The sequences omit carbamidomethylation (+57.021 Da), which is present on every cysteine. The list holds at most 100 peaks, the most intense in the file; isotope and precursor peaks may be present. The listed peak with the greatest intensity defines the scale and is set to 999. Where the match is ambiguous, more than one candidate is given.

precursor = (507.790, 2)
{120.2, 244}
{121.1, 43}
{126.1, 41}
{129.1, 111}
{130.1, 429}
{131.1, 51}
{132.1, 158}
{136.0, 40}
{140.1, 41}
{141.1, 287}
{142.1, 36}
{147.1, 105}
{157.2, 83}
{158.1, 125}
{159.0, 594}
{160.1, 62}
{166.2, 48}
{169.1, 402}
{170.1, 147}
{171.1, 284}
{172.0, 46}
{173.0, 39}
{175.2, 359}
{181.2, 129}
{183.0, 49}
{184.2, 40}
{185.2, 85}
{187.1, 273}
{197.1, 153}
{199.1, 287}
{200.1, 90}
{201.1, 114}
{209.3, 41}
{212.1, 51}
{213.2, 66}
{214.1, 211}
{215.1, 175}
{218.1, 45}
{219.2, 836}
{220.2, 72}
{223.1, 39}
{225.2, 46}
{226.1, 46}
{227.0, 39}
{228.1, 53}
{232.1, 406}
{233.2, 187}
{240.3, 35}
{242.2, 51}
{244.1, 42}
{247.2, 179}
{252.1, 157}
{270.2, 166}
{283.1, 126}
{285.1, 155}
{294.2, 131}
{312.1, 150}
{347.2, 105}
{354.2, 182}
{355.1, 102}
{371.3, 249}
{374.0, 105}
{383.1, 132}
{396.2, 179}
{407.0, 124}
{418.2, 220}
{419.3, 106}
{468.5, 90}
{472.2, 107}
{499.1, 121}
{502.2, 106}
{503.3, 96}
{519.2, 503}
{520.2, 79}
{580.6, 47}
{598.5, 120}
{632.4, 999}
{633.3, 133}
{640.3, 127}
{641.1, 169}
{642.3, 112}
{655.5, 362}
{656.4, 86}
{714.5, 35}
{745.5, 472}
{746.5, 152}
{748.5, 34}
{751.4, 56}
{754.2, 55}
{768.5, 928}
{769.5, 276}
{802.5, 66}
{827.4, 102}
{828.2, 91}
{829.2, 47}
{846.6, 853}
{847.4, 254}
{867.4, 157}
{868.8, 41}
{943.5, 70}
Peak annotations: 175.2 y1 +R, 232.1 y2 +G, 418.2 y3 +W, 519.2 y4 +T, 632.4 y5 +L, 745.5 y6 +L, 846.6 y7 +T, 943.5 y8 +P, 169.1 b2 +AP, 270.2 b3 +T, 383.1 b4 +L, 158.1 y1-NH3, 214.1 y2-H2O, 502.2 y4-NH3, 252.1 b3-H2O, 141.1 a2, 242.2 a3, 499.1 precursor-H2O²⁺, 159.0 W immonium, 520.2 y4 13C, 633.3 y5 13C, 746.5 y6 13C, 847.4 y7 13C
Top hit: APTLLTWGR (high)
Molecular formula: C47H75N13O12
Calculated monoisotopic mass: 1013.5658 Da
Matched intensity: 40%
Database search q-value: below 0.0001
Neutral mass: 1013.565 Da
Order not shown by the fragments: none

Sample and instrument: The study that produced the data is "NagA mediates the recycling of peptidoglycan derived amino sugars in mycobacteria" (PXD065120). The sample was taken from Mycolicibacterium smegmatis. The sample: material: whole cells; medium: Middlebrook 7H9; time: mid-exponential phase (OD600 0.8); genotype: nagA deletion mutant. The protease here was trypsin. MS used: Orbitrap Fusion. Fragment tolerance: 0.5 m/z.